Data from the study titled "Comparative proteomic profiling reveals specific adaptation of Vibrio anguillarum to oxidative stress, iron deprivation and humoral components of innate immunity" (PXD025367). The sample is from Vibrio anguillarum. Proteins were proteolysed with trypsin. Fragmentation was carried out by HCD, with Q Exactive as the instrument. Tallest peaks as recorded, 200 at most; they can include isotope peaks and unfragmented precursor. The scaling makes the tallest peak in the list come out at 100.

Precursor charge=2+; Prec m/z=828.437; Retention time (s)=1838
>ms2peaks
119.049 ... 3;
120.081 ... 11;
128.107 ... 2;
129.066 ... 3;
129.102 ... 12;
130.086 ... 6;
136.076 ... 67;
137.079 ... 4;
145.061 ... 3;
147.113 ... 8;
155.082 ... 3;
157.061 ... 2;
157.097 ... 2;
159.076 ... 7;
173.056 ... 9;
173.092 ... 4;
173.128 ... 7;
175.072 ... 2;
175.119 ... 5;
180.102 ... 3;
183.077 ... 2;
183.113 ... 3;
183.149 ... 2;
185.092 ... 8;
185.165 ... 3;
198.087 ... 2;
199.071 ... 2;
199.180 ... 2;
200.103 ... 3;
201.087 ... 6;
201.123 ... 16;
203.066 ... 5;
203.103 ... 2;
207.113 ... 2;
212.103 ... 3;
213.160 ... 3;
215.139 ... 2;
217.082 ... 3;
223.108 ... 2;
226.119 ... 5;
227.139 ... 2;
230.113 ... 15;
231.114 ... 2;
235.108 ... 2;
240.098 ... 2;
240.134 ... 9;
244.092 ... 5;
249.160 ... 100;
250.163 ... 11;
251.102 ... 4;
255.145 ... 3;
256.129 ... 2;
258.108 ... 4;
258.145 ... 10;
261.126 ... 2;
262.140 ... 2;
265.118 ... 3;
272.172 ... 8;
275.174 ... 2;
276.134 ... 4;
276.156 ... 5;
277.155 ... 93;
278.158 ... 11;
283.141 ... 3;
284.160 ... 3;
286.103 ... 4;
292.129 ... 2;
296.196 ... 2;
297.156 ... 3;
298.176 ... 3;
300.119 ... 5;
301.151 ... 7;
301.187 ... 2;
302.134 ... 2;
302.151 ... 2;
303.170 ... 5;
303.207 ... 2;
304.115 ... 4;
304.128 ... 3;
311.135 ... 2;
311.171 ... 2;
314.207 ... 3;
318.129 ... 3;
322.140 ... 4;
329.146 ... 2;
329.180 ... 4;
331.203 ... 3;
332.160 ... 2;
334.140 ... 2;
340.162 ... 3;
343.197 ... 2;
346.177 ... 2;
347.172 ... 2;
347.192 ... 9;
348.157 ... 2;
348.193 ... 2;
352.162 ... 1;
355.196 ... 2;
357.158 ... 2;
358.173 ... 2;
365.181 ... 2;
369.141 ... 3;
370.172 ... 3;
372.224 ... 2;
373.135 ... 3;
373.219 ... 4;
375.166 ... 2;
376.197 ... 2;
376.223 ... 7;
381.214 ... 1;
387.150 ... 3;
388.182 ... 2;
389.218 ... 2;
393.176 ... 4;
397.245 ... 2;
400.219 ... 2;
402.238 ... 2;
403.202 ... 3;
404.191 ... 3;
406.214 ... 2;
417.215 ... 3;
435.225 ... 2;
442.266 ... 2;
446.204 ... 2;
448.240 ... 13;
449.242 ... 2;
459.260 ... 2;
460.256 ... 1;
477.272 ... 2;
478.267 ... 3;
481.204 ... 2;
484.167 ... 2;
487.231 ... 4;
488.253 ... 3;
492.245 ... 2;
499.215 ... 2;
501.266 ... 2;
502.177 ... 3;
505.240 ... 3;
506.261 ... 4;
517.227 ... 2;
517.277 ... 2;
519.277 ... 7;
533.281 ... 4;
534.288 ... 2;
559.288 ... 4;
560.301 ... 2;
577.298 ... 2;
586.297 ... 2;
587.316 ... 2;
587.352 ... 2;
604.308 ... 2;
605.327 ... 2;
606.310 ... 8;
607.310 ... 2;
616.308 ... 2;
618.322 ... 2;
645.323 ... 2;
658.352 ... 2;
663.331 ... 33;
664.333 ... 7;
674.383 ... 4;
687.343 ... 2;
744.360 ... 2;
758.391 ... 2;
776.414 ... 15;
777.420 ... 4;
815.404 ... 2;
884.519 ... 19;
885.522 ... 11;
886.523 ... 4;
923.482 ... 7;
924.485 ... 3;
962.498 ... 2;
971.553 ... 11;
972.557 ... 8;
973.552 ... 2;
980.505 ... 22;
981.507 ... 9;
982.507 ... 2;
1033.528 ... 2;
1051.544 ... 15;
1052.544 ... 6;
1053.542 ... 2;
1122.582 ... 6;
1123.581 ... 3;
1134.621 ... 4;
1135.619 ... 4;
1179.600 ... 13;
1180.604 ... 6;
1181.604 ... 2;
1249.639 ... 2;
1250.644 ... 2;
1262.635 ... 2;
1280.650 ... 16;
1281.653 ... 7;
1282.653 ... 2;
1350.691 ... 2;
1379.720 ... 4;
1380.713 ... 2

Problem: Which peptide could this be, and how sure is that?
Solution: YLVTGAAGFIGSATAEK
Confidence: confident
Other contenders: none close

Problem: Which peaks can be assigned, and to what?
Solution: imm F at 120.081, GA internal at 129.066, y1-H2O at 129.102, y1-NH3 at 130.086, imm Y at 136.076, imm Y 13C at 137.079, GS internal at 145.061, y1 at 147.113, AT-H2O internal at 155.082, TG internal at 159.076, AT internal at 173.092, VT-CO internal at 173.128, AE-H2O internal at 183.077, VT-H2O internal at 183.113, LV-CO internal at 185.165, GAA internal at 200.103, AE internal at 201.087, VT internal at 201.123, TGA-H2O internal at 212.103, LV internal at 213.160, TGA internal at 230.113, a2 at 249.160, a2 13C at 250.163, y2-H2O at 258.145, AGF internal at 276.134, y2 at 276.156, b2 at 277.155, b2 13C at 278.158, LVT-H2O internal at 296.196, TGAA internal at 301.151, TAE internal at 302.134, TGAA internal 13C at 302.151, LVT internal at 314.207, y3-H2O at 329.180, AAGF internal at 347.172, y3 at 347.192, y3 13C at 348.193, b3 at 376.223, AGFI internal at 389.218, y4 at 448.240, y4 13C at 449.242, b4-H2O at 459.260, b4 at 477.272, y5-H2O at 501.266, y5 at 519.277, b6-H2O at 587.316, b6 at 605.327, y6 at 606.310, y6 13C at 607.310, y7-H2O at 645.323, b7-H2O at 658.352, y7 at 663.331, y7 13C at 664.333, y8 at 776.414, y8 13C at 777.420, y9 at 923.482, y9 13C at 924.485, y10-H2O at 962.498, y10 at 980.505, y10 13C at 981.507, y10 13C2 at 982.507, y11-H2O at 1033.528, y11 at 1051.544, y11 13C at 1052.544, y11 13C2 at 1053.542, y12 at 1122.582, y12 13C at 1123.581, y13 at 1179.600, y13 13C at 1180.604, y13 13C2 at 1181.604, y14-H2O at 1262.635, y14 at 1280.650, y14 13C at 1281.653, y14 13C2 at 1282.653, y15 at 1379.720, y15 13C at 1380.713
Likely co-fragmented peptide: SDTTDYSPLSTLTPR (2+, m/z 827.40): y1 at 175.119, b2 at 203.066, y2 at 272.172, b3 at 304.115, y3 at 373.219, y5 at 587.352, y6 at 674.383, y8 at 884.519, y9 at 971.553, y10 at 1134.621, y11 at 1249.639, y12 at 1350.691